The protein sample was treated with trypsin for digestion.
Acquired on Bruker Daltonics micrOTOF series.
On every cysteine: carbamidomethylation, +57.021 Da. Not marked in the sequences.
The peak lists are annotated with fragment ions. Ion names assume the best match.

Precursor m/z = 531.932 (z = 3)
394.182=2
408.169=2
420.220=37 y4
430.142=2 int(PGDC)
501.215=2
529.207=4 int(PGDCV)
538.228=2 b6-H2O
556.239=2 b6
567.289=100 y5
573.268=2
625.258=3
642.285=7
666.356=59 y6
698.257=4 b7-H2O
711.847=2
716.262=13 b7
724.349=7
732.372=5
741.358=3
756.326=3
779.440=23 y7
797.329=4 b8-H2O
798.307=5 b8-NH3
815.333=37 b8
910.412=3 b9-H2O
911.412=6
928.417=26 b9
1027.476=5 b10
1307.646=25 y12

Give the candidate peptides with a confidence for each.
{"ATNPGDCVLVFGSTR": "secure"}

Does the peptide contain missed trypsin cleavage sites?
No site was missed.